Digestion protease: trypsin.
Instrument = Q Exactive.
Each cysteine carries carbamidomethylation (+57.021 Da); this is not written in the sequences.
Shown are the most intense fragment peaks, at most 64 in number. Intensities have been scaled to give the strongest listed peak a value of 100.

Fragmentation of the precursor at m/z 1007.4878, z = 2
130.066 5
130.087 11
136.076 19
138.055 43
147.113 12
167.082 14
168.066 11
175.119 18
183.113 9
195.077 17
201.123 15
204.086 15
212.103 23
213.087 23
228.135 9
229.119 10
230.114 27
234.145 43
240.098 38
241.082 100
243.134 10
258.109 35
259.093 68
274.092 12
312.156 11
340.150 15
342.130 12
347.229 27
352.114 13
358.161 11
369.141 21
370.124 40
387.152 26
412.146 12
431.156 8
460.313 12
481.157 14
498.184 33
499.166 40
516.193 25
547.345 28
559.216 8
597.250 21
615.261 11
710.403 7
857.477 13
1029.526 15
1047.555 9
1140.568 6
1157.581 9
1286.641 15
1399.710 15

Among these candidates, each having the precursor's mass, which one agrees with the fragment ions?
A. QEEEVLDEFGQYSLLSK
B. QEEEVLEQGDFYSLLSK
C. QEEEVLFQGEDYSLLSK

B = QEEEVLEQGDFYSLLSK.

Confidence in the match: very strong, 99%
Marked peaks:
* 130.087 = y1-NH3
* 136.076 = imm(Y)
* 147.113 = y1
* 183.113 = int(SL-H2O)
* 201.123 = int(SL)
* 229.119 = int(EV)
* 230.114 = a2
* 234.145 = y2
* 240.098 = b2-H2O
* 241.082 = b2-NH3
* 243.134 = int(LE)
* 258.109 = b2
* 259.093 = int(EE)
* 340.150 = int(EEV-H2O)
* 347.229 = y3
* 358.161 = int(EEV)
* 369.141 = b3-H2O
* 370.124 = b3-NH3
* 387.152 = b3
* 460.313 = y4
* 498.184 = b4-H2O
* 499.166 = b4-NH3
* 516.193 = b4
* 547.345 = y5
* 597.250 = b5-H2O
* 615.261 = b5
* 710.403 = y6
* 857.477 = y7
* 1029.526 = y9
* 1140.568 = y10-NH3
* 1157.581 = y10
* 1399.710 = y12